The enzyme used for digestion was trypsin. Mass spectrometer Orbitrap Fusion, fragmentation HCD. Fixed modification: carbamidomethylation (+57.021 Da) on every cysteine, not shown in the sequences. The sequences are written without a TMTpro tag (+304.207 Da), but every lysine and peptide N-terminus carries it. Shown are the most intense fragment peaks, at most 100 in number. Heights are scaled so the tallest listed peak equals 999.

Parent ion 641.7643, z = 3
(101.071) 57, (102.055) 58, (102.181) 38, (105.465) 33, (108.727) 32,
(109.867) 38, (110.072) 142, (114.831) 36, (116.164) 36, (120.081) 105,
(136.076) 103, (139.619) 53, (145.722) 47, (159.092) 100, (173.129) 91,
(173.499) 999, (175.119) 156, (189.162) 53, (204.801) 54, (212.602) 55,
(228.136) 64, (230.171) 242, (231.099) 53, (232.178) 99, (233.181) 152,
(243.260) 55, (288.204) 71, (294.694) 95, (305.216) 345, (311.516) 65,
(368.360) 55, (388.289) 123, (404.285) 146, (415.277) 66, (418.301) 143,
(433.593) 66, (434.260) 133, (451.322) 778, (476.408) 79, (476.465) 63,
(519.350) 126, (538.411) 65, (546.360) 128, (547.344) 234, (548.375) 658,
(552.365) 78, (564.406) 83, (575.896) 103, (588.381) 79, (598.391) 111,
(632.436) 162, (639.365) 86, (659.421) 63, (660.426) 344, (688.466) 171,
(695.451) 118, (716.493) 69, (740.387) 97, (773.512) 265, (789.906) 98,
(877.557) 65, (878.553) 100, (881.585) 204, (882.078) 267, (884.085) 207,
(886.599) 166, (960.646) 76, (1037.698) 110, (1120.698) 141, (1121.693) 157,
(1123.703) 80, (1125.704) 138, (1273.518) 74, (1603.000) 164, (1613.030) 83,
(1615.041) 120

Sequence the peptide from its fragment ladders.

The precursor, m/z 641.7643 with charge state 3+, has neutral mass 1922.271 Da.

The y ladder begins at 19.018 (water plus a proton) and is read from the C-terminus:
y1 451.322: +432.304 = K(+304.21)
y2 548.375: +97.053 = P
y4 1037.698: +489.323 = a gap that fits G + K(+304.21) (order open)
What remains between the final y ion and the whole peptide (MH+)? 885.58 = residues left unassigned

The b ions, taken from the N-terminus, build up from a proton (1.007):
b1 434.260: +433.253 = E with the terminal +304.21
b2 547.344: +113.084 = L/I
b3 660.426: +113.082 = L/I
b4 773.512: +113.086 = L/I
b5 886.599: +113.087 = L/I

So far the sequence reads ELLLL{489.323}PK, with masses in place of the unread parts. L = Leu or Ile.

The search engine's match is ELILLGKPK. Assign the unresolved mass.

- GK(+304.21): calculated 489.324, observed 489.323
Its calculated mass is 1922.275 Da, and the precursor gives 1922.271.

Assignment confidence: 99%
Assignments:
102.06	immonium E
305.22	tag ion
434.26	b1
451.32	y1
519.35	y4^2
547.34	b2
548.38	y2
575.90	y5^2
632.44	y6^2
660.43	b3
688.47	b7^2
773.51	b4
886.60	b5
1037.70	y4